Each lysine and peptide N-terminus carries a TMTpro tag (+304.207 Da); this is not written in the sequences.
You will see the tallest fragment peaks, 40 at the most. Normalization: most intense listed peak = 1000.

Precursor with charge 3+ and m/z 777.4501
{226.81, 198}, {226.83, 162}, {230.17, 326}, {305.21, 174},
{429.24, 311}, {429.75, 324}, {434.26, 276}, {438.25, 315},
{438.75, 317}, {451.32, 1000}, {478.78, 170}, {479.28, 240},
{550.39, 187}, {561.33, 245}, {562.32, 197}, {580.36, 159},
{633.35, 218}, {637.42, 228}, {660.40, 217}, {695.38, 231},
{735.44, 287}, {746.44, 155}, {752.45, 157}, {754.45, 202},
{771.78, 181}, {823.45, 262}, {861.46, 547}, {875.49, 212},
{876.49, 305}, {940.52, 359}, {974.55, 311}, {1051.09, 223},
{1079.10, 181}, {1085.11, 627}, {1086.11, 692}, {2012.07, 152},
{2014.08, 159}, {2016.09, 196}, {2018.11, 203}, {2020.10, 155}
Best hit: EQALDITKNEEK
Confidence in the match: about even
Competing matches: EQALDLTKNEEK, about even
Leucine and isoleucine cannot be told apart here.
Interpreted peaks, assuming the first: 451.32 y1+; 580.36 y2+; 823.45 y4+; 735.44 y7++; 434.26 b1+; 562.32 b2+; 633.35 b3+; 746.44 b4+; 861.46 b5+; 974.55 b6+; 754.45 b8++; 940.52 b11++; 771.78 parent-NH3+++; 305.21 whole tag
Further peaks fit a co-eluting peptide: QQVNTVVENASTDSVK, charge 3, m/z 776.43; its peaks: 550.39 y2+; 561.33 b2+; 637.42 y3+; 660.40 b3+; 752.45 y4+; 875.49 b5+

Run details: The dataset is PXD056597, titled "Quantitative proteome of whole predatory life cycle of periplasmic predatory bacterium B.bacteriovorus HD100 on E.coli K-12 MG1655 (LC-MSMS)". The sample comes from Bdellovibrio bacteriovorus HD100. Recorded for this sample: strain: HD100 and K-12 MG1655; material: cell pellet; genotype: wild type; medium: Ca/HEPES buffer. Proteins were proteolysed with trypsin. Recorded on Orbitrap Fusion Lumos.